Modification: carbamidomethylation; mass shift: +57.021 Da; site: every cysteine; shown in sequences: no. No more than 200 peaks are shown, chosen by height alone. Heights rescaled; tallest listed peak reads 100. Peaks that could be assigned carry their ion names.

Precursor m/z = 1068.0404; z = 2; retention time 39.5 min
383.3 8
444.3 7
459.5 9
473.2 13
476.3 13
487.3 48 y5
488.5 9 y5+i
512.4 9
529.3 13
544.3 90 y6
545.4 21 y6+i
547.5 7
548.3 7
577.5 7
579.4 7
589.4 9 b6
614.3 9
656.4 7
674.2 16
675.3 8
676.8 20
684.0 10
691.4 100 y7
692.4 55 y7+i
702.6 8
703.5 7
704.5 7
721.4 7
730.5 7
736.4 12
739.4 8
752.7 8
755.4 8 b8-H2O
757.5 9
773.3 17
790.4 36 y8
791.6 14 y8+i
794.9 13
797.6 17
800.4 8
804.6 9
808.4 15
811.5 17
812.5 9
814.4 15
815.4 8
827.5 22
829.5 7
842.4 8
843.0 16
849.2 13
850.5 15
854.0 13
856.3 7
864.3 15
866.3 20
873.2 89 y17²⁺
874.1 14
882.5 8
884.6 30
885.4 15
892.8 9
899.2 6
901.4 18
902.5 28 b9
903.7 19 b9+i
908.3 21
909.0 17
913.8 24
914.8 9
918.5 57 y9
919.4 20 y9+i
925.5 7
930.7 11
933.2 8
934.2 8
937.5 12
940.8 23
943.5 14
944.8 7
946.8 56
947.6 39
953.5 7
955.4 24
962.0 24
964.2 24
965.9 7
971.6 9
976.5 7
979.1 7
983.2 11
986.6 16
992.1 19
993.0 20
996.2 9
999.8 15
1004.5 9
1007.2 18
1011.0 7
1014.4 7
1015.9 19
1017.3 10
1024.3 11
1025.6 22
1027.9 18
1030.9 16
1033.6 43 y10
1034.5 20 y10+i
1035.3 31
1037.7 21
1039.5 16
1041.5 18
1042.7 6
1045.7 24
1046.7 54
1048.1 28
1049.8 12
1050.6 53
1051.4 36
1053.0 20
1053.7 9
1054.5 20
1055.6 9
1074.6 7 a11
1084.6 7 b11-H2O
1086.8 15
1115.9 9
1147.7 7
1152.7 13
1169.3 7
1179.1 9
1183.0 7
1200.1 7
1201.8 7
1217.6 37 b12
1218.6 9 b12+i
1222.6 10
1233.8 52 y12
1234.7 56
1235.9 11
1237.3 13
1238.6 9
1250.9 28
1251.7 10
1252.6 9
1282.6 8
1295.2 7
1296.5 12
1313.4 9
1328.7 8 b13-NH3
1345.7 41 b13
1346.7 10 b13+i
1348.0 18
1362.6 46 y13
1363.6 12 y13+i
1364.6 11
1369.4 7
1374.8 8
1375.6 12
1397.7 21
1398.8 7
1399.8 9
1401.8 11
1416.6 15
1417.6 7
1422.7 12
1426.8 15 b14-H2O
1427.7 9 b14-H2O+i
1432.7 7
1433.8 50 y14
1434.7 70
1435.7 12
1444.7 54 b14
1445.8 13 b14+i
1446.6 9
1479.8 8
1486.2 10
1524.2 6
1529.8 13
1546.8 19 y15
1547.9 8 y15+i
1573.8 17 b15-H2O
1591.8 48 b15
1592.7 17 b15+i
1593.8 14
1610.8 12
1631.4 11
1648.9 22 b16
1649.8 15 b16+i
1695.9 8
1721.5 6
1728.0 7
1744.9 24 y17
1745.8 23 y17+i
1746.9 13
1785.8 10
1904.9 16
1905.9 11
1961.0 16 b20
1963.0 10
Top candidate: VGYAPTLAESLDQVFGPGTGR, very strong
Monoisotopic mass: 2134.0695 Da | Mass error: -1.5 ppm | Share of listed intensity explained: 36% | Bonds covered: 12 of 20 | Protein: UPF0182 protein Rv0064 (Rv0064, P9WFL5) | Taxon: Mycobacterium tuberculosis | Measured neutral mass: 2134.066 Da | Residues the ladder does not order: V1-A4, P5-T6, S10-L11, P17-G20

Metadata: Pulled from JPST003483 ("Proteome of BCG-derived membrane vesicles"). Sampled organism(s): Mycobacterium tuberculosis variant bovis BCG. The proteomes of membrane vesicles (extracellular vesicles) from Mycobacterium bovis BCG were compared between two culture conditions: static culture in Sauton's medium, used for vaccine production, and planktonic culture in Mueller-Hinton II broth. Two samples came from each condition. Sample details: strain: BCG; material: membrane vesicles; extract: SDS-PAGE in-gel tryptic digest. The sample was digested using trypsin. Mass spectrometer: LTQ Orbitrap Velos Pro. The fragment scans are low resolution (about ±0.5 m/z).